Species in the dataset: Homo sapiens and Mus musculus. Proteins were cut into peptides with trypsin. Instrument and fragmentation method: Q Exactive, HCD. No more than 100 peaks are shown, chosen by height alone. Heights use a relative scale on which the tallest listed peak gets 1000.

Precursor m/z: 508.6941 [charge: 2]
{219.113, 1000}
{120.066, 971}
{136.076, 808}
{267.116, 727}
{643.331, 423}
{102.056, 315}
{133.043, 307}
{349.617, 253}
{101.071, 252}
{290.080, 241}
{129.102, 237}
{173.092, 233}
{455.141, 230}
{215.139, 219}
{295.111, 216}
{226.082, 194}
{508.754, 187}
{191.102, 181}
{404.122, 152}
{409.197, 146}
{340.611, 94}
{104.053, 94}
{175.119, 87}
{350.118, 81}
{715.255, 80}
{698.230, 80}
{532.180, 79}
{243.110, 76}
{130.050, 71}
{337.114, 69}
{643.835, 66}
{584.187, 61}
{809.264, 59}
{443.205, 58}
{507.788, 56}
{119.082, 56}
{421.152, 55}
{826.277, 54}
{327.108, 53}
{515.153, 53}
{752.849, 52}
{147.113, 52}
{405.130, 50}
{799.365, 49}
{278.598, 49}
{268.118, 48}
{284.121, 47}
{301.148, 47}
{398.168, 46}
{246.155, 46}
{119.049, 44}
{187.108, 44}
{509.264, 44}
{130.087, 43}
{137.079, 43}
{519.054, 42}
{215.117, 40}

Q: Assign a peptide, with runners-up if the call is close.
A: YMC[+57.0215]ENQAT
Match probability: 99%

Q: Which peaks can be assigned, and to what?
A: [(101.071, "imm. Q"), (102.056, "y1-18"), (104.053, "imm. M"), (120.066, "y1"), (133.043, "imm. C(cam)"), (136.076, "imm. Y"), (137.079, "imm. Y isotope"), (173.092, "y2-18"), (191.102, "y2"), (243.110, "int(NQ)"), (267.116, "a2"), (268.118, "a2 isotope"), (290.080, "int(C[+57.0215]E)"), (295.111, "b2"), (301.148, "y3-18"), (404.122, "int(C[+57.0215]EN)"), (405.130, "int(C[+57.0215]EN) isotope"), (455.141, "b3"), (532.180, "int(C[+57.0215]ENQ)"), (584.187, "b4"), (698.230, "b5"), (809.264, "b6-17"), (826.277, "b6")]

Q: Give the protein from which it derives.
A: Albumin (Alb, P07724, Mus musculus), residues 287 to 294.

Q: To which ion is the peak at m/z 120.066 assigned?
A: Peak at m/z 120.066, assigned y1: the last residue (T), charge 1+.